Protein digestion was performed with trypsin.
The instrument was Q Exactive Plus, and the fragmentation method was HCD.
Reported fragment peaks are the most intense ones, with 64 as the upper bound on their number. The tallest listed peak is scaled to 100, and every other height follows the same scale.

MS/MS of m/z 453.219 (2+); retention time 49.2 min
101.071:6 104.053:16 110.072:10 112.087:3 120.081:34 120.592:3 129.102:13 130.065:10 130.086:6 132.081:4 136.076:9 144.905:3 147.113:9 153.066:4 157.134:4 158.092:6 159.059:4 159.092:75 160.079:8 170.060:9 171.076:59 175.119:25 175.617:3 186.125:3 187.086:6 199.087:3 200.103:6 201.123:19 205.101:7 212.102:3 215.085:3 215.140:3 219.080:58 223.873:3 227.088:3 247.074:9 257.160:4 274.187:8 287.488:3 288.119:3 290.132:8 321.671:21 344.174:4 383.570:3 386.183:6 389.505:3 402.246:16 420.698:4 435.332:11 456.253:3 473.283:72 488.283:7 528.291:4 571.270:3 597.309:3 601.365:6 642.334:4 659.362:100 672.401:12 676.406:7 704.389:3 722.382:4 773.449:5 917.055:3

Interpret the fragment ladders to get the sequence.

The neutral mass of the precursor (m/z 453.219, 2+) is 904.423 Da.

Starting from water plus a proton (19.018), the y series reads from the C-terminus:
y1 175.119: +156.101 = R
y2 274.187: +99.068 = V
y3 402.246: +128.059 = Q
y4 473.283: +71.037 = A
y5 659.362: +186.079 = W
Mass difference, last y ion to MH+: 246.07 = a gap consistent with D + M

Combined: {246.07}WAQVR. These steps give only the mass of each gap.

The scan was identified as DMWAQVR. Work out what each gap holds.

246.07 = DM (calculated 246.067)
Peptide mass: 904.423 Da (calculated).

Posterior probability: 0.99
Matched peaks: immonium Q = 101.07, immonium M = 104.05, immonium R-17 = 112.09, y1-17 = 158.09, immonium W = 159.09, y1 = 175.12, int AQ = 200.10, a2 = 219.08, b2 = 247.07, y2-17 = 257.16, y2 = 274.19, y5-17^2 = 321.67, int WAQ = 386.18, y3 = 402.25, y4-17 = 456.25, y4 = 473.28, y5-17 = 642.33, y5 = 659.36